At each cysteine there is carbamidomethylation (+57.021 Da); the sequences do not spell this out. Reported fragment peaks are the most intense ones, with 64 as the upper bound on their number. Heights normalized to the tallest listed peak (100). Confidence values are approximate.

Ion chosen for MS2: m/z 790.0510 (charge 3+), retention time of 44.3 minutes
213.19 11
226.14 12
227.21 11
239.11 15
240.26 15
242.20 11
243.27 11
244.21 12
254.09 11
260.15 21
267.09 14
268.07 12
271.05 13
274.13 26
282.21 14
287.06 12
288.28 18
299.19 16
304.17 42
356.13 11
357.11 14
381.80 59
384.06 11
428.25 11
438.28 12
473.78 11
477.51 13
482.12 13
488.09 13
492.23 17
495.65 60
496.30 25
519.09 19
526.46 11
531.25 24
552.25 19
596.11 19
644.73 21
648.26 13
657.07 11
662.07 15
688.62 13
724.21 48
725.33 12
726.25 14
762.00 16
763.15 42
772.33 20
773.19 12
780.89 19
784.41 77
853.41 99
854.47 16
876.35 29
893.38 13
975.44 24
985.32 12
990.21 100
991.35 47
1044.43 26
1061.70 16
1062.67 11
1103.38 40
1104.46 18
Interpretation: QGLTHQDIVSWIHEQYEER, firm
Modified residues: none | Chemical formula: C104H154N30O34 | Precursor error: +2.9 ppm | Share of listed intensity explained: 48% | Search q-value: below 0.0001 | Source protein: Uncharacterized protein YxnB (yxnB, O34704) | Order not shown by the fragments: Q1-L3, H5-I8, S10-W11, Y16-E17, E18-R19
What each peak is: 304.17 (y2+), 596.11 (y4+), 724.21 (y5+), 853.41 (y6+), 990.21 (y7+), 495.65 (y7++), 1103.38 (y8+), 552.25 (y8++), 688.62 (y10++), 985.32 (y15++), 299.19 (b3+), 893.38 (b8+), 287.06 (y2-NH3+), 519.09 (b5-H2O+), 648.26 (b6-NH3+), 763.15 (b7-NH3+), 876.35 (b8-NH3+), 271.05 (a3+), 725.33 (y5+ M+1), 854.47 (y6+ M+1), 991.35 (y7+ M+1), 1104.46 (y8+ M+1)

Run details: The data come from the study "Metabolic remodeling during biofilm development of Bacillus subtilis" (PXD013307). Sample from Bacillus subtilis subsp. subtilis NCIB 3610 = ATCC 6051 = DSM 10. Recorded for this sample: strain: NCIB 3610; material: pellicle biofilm cells; time: 28 h. The protease here was trypsin. Fragmentation = HCD. Fragment tolerance: 0.5 m/z.